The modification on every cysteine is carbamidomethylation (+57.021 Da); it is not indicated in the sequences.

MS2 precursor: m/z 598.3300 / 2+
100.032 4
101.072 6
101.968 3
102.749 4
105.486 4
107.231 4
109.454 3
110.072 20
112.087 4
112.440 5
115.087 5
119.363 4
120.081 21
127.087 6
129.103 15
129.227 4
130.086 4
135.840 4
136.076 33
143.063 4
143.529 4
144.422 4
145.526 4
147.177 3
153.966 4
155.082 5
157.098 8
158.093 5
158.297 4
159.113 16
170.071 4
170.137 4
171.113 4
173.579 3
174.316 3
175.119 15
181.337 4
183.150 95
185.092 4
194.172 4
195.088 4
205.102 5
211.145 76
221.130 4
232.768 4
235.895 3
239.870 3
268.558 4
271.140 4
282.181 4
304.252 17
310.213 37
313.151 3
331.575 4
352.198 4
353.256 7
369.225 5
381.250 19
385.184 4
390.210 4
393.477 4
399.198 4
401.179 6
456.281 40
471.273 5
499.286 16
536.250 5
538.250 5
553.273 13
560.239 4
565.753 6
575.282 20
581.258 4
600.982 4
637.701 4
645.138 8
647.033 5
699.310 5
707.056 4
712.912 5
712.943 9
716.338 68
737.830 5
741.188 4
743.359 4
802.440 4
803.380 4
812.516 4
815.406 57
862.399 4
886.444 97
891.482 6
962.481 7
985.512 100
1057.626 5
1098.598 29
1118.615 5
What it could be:
1) PLVAVYYTNR (99%)
Modifications: none
Formula: C56H86N14O15
Calculated mass: 1194.6397 Da
Error: +4.8 ppm
Explained intensity: 59%
Bond coverage: 8 of 9
Protein: E3 ubiquitin-protein ligase CHIP (STUB1, Q9UNE7)
Residues: 57-66
Order not fixed by the main ion series: T8-N9
What each peak is:
112.087 R-NH3 immonium
136.076 Y immonium
158.093 y1-NH3
171.113 internal VA
175.119 y1
183.150 a2
211.145 b2
310.213 b3
353.256 a4
381.250 b4
390.210 y3
399.198 y6-H2O++
536.250 y4-NH3
553.273 y4
699.310 y5-NH3
716.338 y5
815.406 y6
886.444 y7
985.512 y8
1098.598 y9

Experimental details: Species sampled: Homo sapiens. Sample conditions: strain: HEK293; material: cells; fraction: 10. Tandem mass spectra were obtained by HCD.